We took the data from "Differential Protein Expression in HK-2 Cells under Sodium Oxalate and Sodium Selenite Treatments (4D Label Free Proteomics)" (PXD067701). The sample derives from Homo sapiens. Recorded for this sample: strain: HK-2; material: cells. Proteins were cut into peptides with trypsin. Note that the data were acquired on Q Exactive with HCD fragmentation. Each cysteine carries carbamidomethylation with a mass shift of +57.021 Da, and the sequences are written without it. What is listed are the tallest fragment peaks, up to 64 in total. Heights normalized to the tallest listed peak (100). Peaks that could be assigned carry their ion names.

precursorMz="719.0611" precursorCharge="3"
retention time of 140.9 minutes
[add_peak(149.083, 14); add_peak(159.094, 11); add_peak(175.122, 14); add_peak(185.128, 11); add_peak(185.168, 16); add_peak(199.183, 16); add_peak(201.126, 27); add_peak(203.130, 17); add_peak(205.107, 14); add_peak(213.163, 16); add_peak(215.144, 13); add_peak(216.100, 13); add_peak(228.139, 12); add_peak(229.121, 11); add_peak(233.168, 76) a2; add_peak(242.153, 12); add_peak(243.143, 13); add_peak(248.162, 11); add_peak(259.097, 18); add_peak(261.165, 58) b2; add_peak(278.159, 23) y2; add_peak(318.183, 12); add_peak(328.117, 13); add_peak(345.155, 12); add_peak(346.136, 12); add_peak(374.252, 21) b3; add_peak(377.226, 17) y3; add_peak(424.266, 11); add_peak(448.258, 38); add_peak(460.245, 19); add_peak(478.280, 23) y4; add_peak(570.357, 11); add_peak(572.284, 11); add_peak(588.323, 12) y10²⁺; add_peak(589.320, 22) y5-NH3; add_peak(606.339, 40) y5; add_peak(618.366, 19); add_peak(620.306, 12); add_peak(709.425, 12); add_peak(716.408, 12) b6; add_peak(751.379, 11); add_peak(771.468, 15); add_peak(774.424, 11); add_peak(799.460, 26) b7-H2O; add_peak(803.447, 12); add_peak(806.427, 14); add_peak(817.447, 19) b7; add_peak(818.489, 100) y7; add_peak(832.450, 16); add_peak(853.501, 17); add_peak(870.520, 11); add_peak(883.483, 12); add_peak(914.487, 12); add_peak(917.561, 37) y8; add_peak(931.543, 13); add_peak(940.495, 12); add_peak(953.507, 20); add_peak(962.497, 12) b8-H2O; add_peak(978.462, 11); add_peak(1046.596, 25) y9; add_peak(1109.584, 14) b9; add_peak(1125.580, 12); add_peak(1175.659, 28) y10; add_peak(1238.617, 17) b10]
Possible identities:
- FILVENTYEEVVLQTVMK	99%
Modifications: none; Formula: C99H159N21O30S; Error: +15.4 ppm; Species: Homo sapiens; Observed mass: 2154.161 Da; Residues whose order the peaks leave open: F1-I2, V4-N6, V12-L13, M17-K18